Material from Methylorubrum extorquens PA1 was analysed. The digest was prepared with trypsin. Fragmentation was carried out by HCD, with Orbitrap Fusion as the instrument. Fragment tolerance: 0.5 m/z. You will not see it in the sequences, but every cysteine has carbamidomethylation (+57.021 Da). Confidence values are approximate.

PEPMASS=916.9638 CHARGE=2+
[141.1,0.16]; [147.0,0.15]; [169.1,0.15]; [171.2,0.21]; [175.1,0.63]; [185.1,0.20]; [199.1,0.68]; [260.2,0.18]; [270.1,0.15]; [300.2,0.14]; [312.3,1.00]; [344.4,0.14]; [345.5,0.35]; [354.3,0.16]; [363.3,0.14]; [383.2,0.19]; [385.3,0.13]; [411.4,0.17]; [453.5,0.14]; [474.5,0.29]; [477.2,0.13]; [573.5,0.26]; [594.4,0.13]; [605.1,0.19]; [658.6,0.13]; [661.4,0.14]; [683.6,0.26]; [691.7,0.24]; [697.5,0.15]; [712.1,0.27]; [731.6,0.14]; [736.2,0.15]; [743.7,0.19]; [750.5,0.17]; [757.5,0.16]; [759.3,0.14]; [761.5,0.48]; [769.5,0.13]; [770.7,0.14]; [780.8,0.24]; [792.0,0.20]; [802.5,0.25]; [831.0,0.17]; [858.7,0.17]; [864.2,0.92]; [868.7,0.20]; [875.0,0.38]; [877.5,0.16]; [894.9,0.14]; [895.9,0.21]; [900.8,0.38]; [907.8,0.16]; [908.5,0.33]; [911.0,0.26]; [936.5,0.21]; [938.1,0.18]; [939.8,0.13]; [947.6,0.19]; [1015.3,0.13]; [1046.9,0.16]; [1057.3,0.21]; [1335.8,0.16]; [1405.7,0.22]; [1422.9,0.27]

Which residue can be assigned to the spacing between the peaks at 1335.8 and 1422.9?
They sit 87.1 apart, and that matches serine (S) (residue mass 87.0).

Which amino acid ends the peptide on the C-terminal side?
The residue is arginine (R).

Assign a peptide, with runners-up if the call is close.
VVIVSNNCTDGTVEAVR, almost certain

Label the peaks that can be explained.
312.3  b3
199.1  b2
175.1  y1
761.5  y14^2
345.5  y3
474.5  y4 or y9^2
1422.9  y13
712.1  y13^2
573.5  y5
1405.7  y13-NH3
171.2  a2
947.6  y9
411.4  b4
1335.8  y12
731.6  y7
594.4  b6-H2O